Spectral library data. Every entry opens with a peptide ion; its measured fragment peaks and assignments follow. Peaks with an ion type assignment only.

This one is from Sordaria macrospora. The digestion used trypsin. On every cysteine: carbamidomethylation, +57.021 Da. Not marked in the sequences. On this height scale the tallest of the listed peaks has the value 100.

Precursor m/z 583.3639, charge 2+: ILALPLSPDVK
86.097 (48%) Imm-L/I
129.102 (4%) y1-H2O
147.113 (4%) y1
157.133 (4%) int LA-CO
183.149 (3%) int LP-CO
185.128 (6%) int LA
199.181 (46%) a2
211.144 (4%) int LP
213.087 (3%) int PD
227.175 (70%) b2
246.181 (16%) y2
298.212 (75%) b3
300.118 (3%) int SPD
312.153 (4%) int PDV
378.218 (7%) y7(2+)
383.300 (6%) a4
399.188 (1%) int SPDV
411.296 (1%) b4
440.250 (1%) y4-H2O
458.261 (26%) y4
510.255 (11%) int PLSPD
527.281 (1%) y5-H2O
545.293 (15%) y5
609.321 (8%) int PLSPDV
658.371 (6%) y6
737.413 (4%) y7-H2O
755.430 (100%) y7
868.515 (13%) y8
939.545 (31%) y9
1052.626 (3%) y10
Conf.: high